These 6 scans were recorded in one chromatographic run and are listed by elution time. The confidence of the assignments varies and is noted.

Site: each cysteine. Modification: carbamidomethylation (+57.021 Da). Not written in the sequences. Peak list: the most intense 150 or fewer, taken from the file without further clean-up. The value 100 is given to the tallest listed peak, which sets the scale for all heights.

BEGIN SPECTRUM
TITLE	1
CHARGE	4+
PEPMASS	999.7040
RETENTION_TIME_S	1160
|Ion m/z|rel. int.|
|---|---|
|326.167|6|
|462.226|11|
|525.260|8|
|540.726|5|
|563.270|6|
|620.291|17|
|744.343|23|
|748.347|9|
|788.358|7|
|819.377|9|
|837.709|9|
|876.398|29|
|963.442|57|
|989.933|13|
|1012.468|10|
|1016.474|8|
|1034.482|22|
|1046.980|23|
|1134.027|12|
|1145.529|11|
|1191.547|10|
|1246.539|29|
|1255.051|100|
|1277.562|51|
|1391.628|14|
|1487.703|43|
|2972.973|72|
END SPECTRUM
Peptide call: EGETGATKIETSTGKDDEEISSNEPIDQASGAQGTGEEK - 90%
Chemical formula: C160H259N45O74 | Bond coverage: 12 of 38
Fragment ions: {"462.23": "y_4", "563.27": "y_5", "620.29": "y_6", "744.34": "y_15(2+)", "748.35": "y_7", "819.38": "y_8", "876.40": "y_9", "963.44": "y_10", "989.93": "b_19(2+)", "1016.47": "b_10", "1034.48": "y_11", "1145.53": "y_12-17", "1246.54": "b_24-17(2+)", "1255.05": "b_24(2+)", "1277.56": "y_13", "1487.70": "y_15"}

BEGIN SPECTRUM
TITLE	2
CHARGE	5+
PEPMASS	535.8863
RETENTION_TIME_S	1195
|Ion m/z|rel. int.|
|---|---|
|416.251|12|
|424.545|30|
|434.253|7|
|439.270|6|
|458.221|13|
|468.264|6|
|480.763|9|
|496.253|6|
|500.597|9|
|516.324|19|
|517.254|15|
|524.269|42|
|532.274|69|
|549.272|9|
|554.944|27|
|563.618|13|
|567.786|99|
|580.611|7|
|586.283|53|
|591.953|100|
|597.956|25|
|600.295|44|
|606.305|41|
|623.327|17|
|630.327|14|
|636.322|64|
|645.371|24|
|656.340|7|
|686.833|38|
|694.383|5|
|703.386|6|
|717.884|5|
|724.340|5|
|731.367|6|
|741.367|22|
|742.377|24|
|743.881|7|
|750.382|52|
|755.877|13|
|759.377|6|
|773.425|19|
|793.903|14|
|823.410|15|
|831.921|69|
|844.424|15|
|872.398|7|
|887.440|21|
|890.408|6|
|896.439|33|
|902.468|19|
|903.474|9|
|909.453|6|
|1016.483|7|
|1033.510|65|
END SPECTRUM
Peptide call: RVKFNTLETTLTHSSGPASYGRPR - 90%
Chemical formula: C116H187N37O36 | Bond coverage: 9 of 23
Fragment ions: {"424.55": "y_12(3+)", "458.22": "y_13(3+)", "468.26": "y_4-17", "480.76": "y_9(2+)", "524.27": "y_10(2+)", "532.27": "prec-18(5+)", "567.79": "y_11(2+)", "606.31": "y_17(3+)", "636.32": "y_12(2+)", "645.37": "b_5", "686.83": "y_13(2+)", "694.38": "b_12-17(2+)", "793.90": "y_15(2+)", "844.42": "y_16(2+)"}

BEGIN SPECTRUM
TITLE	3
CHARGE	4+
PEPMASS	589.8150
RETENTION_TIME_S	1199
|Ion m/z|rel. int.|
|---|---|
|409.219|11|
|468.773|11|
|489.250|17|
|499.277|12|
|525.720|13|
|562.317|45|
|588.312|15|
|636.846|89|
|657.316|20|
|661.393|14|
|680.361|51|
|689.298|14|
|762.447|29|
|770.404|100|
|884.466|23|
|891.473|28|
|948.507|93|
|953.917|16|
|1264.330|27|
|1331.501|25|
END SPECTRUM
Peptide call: IGIKNEDINSPNLGETVSEKAK - 90%
Chemical formula: C100H170N28O37 | Bond coverage: 8 of 21
Fragment ions: {"499.28": "b_9(2+)", "562.32": "y_5", "636.85": "y_12(2+)", "661.39": "y_6", "680.36": "y_13(2+)", "762.45": "y_7", "770.40": "b_7", "891.47": "y_8", "948.51": "y_9"}

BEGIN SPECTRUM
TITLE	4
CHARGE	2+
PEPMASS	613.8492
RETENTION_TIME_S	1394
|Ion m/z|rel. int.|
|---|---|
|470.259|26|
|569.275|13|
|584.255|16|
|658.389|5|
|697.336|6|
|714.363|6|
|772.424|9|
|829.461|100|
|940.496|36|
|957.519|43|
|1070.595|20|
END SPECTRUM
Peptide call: GVLQGNAMVLPK - 90%
Chemical formula: C54H95N15O15S | Bond coverage: 5 of 11
Fragment ions: {"658.39": "y_6", "772.42": "y_7", "829.46": "y_8", "940.50": "y_9-17", "957.52": "y_9", "1070.60": "y_10"}

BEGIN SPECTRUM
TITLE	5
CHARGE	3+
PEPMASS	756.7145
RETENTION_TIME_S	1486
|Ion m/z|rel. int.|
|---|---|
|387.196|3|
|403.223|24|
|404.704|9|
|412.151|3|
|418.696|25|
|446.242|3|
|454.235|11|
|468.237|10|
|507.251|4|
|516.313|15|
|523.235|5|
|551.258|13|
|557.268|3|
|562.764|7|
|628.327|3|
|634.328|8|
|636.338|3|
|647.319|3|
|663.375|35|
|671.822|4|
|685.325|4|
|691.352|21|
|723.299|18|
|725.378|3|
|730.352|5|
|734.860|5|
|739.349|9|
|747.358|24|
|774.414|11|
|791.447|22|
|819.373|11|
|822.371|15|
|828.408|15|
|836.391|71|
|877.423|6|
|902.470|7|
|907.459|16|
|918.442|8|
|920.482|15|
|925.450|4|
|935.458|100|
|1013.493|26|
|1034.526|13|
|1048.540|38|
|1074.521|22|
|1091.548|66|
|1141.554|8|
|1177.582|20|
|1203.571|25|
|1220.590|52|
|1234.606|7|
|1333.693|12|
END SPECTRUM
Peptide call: LHHLHHCRENQCTSVLVK - 55%; alternatively something unlisted - 45%
Fragment ions: {"747.36": "y_12(2+)", "935.46": "b_7", "1048.54": "y_9", "1074.52": "b_8-17", "1091.55": "b_8", "1177.58": "y_10", "1203.57": "b_9-17", "1220.59": "b_9", "1333.69": "y_11"}

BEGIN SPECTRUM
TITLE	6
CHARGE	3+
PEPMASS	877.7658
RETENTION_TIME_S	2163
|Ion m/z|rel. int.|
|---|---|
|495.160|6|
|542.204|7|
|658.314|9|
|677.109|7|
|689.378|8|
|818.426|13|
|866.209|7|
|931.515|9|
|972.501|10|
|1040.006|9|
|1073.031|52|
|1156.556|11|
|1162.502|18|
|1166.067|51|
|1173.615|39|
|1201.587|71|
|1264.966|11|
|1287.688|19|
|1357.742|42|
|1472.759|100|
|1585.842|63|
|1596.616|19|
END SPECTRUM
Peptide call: TQAWSDEDLLDALNQLEEGLKDK - 90%
Chemical formula: C113H179N29O43 | Bond coverage: 10 of 22
Fragment ions: {"689.38": "y_6", "818.43": "y_7", "931.52": "y_8", "1073.03": "y_19(2+)", "1166.07": "y_20(2+)", "1173.62": "y_10", "1201.59": "y_21(2+)", "1357.74": "y_12", "1472.76": "y_13", "1585.84": "y_14"}

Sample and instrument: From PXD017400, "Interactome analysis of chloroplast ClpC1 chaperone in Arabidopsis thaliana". Sampled organism(s): Arabidopsis thaliana. The sample was digested using trypsin. The spectra were recorded on Q Exactive.